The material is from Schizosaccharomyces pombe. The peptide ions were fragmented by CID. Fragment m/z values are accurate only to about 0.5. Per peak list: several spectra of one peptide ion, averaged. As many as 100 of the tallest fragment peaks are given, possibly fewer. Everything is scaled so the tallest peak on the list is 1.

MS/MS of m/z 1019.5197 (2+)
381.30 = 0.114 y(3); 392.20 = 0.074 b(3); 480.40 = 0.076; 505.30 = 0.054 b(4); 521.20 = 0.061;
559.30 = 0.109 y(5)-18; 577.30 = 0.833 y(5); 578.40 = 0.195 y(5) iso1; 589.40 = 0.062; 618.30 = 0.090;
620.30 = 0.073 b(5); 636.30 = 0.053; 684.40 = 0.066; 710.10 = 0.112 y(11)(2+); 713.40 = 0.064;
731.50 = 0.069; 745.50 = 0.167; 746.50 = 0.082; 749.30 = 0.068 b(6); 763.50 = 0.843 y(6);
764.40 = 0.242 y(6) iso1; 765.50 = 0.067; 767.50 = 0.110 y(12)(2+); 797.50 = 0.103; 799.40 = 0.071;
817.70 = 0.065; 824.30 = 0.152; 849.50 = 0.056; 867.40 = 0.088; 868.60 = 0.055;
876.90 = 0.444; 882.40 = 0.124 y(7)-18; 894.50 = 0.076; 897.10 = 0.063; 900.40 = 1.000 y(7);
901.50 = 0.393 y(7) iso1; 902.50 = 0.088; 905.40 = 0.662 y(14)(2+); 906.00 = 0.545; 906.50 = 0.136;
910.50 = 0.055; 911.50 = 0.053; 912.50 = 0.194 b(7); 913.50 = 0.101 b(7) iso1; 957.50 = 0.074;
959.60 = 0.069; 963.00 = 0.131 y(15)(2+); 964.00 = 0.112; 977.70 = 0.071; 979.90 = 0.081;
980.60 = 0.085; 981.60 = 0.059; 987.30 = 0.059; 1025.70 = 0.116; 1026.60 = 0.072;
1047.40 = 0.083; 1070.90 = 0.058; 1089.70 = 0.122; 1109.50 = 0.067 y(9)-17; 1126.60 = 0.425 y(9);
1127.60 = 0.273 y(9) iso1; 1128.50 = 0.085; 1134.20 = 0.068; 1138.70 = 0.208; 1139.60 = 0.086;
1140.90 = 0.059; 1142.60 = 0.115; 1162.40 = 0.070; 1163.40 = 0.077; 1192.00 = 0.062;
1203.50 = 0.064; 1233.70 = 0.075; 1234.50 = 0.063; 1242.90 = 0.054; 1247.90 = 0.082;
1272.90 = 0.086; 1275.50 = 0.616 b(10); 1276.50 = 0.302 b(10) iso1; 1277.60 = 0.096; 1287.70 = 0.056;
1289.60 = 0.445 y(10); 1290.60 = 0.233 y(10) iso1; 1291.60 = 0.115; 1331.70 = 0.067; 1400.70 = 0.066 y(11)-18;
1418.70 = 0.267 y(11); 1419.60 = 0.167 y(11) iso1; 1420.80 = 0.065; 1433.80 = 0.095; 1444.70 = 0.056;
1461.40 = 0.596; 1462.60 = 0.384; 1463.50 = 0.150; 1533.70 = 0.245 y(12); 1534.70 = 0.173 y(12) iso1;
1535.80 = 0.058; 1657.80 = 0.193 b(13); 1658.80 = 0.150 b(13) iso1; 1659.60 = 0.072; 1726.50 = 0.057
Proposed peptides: {"LDYLDEYLIHWPVSFK": 0.99}
Chemical formula: C100H140N20O26
Calculated monoisotopic mass: 2037.0248 Da
Matched intensity: 56%
Backbone bonds with an ion: 11 of 15
Residues whose order the peaks leave open: P12-V13, S14-K16